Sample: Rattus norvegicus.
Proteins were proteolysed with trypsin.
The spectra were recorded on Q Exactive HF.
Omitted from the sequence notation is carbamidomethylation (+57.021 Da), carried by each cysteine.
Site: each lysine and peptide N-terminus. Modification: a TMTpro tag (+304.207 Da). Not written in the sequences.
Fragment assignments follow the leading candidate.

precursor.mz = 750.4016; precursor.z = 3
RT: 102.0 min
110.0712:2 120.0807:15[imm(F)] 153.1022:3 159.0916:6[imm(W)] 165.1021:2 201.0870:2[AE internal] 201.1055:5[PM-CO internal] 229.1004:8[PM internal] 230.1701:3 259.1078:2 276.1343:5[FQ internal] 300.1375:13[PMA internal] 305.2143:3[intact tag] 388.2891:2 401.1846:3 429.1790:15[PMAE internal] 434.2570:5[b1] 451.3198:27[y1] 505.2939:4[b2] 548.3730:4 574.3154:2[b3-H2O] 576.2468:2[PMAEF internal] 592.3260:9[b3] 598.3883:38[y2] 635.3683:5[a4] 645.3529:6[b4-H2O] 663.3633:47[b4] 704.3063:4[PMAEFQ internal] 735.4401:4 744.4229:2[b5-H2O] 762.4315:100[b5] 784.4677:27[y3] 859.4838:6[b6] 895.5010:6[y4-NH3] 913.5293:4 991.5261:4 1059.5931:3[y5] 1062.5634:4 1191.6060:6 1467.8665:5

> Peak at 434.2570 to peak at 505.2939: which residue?
Observed 71.0369, residue mass 71.0371, matched to alanine (A).

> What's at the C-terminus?
That is lysine (K).

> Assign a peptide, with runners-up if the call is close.
  EASAVPMAEFQWFK (99%)

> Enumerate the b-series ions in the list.
b1, b2, b3, b4, b5 and b6.